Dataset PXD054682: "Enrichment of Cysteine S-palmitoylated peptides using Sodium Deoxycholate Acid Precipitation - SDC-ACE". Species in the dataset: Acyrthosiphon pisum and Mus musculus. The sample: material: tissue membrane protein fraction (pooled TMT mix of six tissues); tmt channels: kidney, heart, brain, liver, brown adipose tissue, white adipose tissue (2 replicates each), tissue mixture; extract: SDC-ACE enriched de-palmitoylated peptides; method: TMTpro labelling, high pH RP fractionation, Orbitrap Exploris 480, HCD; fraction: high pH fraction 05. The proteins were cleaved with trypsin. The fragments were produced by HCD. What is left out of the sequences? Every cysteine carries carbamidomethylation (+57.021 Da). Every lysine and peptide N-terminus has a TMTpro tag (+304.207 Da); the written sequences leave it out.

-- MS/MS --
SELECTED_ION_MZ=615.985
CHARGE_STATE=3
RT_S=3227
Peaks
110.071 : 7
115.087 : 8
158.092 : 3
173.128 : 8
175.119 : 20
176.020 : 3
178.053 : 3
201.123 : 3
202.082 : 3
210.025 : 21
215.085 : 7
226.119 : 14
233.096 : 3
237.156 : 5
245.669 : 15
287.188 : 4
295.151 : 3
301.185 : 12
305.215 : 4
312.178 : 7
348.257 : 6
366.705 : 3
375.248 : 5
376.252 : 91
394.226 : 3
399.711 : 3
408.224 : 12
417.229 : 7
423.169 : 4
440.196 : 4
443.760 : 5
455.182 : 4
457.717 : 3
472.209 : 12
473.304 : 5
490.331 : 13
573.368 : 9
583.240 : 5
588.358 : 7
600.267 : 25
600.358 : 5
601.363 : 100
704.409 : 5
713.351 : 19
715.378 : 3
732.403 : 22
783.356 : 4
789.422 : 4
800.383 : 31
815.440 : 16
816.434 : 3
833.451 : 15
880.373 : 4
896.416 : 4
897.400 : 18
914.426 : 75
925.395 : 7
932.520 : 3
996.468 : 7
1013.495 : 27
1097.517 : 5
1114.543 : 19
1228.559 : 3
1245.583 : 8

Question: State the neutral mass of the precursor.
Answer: It comes to 1844.933 Da, via (m/z − 1.00728) × 3.

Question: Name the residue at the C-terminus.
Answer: R, that is, arginine.

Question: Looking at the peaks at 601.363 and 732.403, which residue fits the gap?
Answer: A gap of 131.040 fits methionine (M), residue mass 131.040.

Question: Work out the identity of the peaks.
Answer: y1 +R = 175.119; y2 +H = 312.178; y3 +C = 472.209; y4 +Q = 600.267; y5 +L = 713.351; y6 +S = 800.383; y7 +N = 914.426; y7++ = 457.717; y8 +V = 1013.495; y9 +T = 1114.543; y10 +M = 1245.583; b1 +A = 376.252; b2 +P = 473.304; b3 +Q = 601.363; b4 +M = 732.403; b5 +T = 833.451; b6 +V = 932.520; y1-NH3 = 158.092; y2-NH3 = 295.151; y3-NH3 = 455.182; y4-NH3 = 583.240; y6-NH3 = 783.356; y7-H2O = 896.416; y7-NH3 = 897.400; y8-NH3 = 996.468; y9-NH3 = 1097.517; y10-NH3 = 1228.559; b4-NH3 = 715.378; b5-H2O = 815.440; a1 = 348.257; a3 = 573.368; a4 = 704.409; internal TV-CO = 173.128; internal TV = 201.123; internal NS = 202.082; internal MT-H2O = 215.085; internal PQ = 226.119; internal MT = 233.096; imm. H = 110.071; tag ion = 305.215

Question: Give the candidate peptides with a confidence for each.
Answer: APQMTVNSLQCHR (prob. 99%)

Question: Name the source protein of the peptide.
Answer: Glutamate receptor ionotropic, kainate 3 (Grik3, B1AS29, Mus musculus), residues 340 to 352.

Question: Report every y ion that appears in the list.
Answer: y1, y2, y3, y4, y5, y6, y7, y8, y9 and y10.

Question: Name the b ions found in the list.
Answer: b1, b2, b3, b4, b5 and b6.